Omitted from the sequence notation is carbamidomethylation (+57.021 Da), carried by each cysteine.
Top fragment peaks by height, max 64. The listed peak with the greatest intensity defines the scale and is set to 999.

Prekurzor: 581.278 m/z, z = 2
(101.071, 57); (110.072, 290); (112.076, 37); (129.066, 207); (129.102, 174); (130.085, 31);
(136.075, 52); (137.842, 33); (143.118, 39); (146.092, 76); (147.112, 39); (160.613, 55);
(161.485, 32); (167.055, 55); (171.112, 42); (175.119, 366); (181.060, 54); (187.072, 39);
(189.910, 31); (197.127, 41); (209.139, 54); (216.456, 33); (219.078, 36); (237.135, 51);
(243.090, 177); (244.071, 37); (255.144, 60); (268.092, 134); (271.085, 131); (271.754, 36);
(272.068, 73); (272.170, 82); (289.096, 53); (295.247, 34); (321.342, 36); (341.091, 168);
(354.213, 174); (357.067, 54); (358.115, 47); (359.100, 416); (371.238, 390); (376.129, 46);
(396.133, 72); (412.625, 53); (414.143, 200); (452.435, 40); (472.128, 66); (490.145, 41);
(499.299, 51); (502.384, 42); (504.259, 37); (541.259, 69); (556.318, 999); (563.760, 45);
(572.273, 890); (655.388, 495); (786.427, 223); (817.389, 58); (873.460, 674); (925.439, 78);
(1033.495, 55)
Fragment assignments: 101.07 -> a1, 175.12 -> y1, 197.13 -> PV internal, 219.08 -> SM internal, 271.09 -> b2-H2O, 272.07 -> b2-NH3, 289.10 -> b2, 354.21 -> y3-NH3, 358.12 -> b3-H2O, 359.10 -> b3-NH3, 371.24 -> y3, 376.13 -> b3, 490.15 -> b4-NH3, 499.30 -> y4, 556.32 -> y5, 572.27 -> p-H2O^2, 655.39 -> y6, 786.43 -> y7, 873.46 -> y8, 1033.50 -> y9
Interpretation: QCSMVGQPVR, 0.99
Mods: only the fixed ones; Chemical formula: C46H80N16O15S2; Share of listed intensity explained: 64%; Bonds covered: 8 of 9; Protein's organism: Homo sapiens; Neutral mass: 1160.541 Da; Residues whose order the peaks leave open: P8-V9

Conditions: Sample origin: Homo sapiens. Experimental condition: material: ejaculated spermatozoa. The proteins had been digested by trypsin. The fragments were produced by HCD.